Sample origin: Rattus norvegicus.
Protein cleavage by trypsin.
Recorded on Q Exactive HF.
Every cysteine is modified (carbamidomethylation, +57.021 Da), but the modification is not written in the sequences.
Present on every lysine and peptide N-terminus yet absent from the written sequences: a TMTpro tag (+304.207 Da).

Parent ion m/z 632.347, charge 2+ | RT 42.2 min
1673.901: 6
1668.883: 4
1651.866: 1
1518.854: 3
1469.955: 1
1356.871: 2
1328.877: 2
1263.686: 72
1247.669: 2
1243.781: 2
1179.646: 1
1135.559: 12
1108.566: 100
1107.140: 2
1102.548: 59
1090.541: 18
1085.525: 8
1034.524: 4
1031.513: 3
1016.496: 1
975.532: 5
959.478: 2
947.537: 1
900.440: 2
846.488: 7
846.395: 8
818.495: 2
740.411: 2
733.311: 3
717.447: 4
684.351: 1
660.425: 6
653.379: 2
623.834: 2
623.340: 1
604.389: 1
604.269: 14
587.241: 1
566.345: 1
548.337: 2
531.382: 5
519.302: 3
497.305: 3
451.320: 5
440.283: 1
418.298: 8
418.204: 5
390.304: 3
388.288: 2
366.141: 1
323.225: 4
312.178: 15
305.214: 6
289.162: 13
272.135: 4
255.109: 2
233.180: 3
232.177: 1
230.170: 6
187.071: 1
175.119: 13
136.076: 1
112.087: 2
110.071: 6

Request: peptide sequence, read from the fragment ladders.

The precursor at m/z 632.347, charge 2+, has a neutral mass of 1262.679 Da.

y series, C-terminal residue first, counted from water plus a proton (19.018):
y1 175.119: +156.101 = R
y2 289.162: +114.043 = N
y3 418.204: +129.042 = E
y 604.269: +186.065 = possibly W, or A + D, or E + G (order not shown)
y 733.311: +129.042 = E
y 846.395: +113.084 = L/I
Remaining mass between the last y ion and MH+: 417.29 = L/I with the terminal +304.21

Starting from a proton (1.007), the b series reads from the N-terminus:
b1 418.298: +417.291 = L/I with the terminal +304.21
b2 531.382: +113.084 = L/I
b3 660.425: +129.043 = E
b4 717.447: +57.022 = G
b5 846.488: +129.041 = E
b6 975.532: +129.044 = E
Last b ion to whole peptide (MH+, less water): 270.14 = possibly N + R (order not shown)

Answer: the peptide is LLEGEENR, with calculated mass 1262.679 Da. The ladders do not distinguish L from I.

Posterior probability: 0.99
Peak identities:
mz,ion
175.119,y1
289.162,y2
418.204,y3
604.269,y5
733.311,y6
846.395,y7
418.298,b1
531.382,b2
660.425,b3
717.447,b4
846.488,b5
975.532,b6
272.135,y2-NH3
587.241,y5-NH3
390.304,a1
818.495,a5
947.537,a6
623.340,parent-H2O 2+
623.834,parent-NH3 2+
1263.686,parent
112.087,immonium R-NH3
305.214,intact tag